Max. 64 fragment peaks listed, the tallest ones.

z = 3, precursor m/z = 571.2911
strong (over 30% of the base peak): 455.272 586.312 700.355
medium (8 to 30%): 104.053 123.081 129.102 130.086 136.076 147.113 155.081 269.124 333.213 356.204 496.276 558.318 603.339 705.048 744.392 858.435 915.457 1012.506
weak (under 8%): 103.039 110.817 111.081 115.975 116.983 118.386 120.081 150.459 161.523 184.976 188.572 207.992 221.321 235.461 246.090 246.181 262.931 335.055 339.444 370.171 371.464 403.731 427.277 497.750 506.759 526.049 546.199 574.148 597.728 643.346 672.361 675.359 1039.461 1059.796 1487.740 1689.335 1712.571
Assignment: RQAVMNPGNTFYSVK 99%
Modified residues: none
Molecular formula: C75H118N22O22S
Theoretical neutral mass: 1710.8512 Da
Precursor mass error: +0.2 ppm
Backbone bonds with an ion: 12 of 14
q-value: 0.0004
From protein: Chaperone protein DnaK2 (dnaK2, P22358)
Residues: 56-70
Observed mass: 1710.851 Da
Interpreted peaks:
104.053  Imm-M
120.081  Imm-F
129.102  y1-H2O
130.086  y1-NH3
136.076  Imm-Y
147.113  y1
155.081  internal PG
246.090  internal MN
246.181  y2
269.124  internal NPG
333.213  y3
356.204  b3
370.171  internal PGNT
427.277  a4
455.272  b4
496.276  y4
497.750  y9-H2O^2
506.759  y9^2
558.318  a5
586.312  b5
643.346  y5
672.361  a6
700.355  b6
744.392  y6
858.435  y7
915.457  y8
1012.506  y9

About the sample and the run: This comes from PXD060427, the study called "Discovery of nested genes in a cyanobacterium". Biological source: Synechocystis sp. PCC 6803. Conditions of this sample: strain: PCC 6803 wild type; material: cells; genotype: wild type carrying rhamnose-inducible FLAG-tagged protein plasmid; medium: CD medium, high-density cultivation; time: 24 h after rhamnose induction; extract: anti-FLAG co-immunoprecipitation eluate. The protein sample was treated with trypsin for digestion. For these measurements the instrument was Q Exactive HF. Where isotope peaks gave a fragment's charge, it was converted to its singly charged m/z.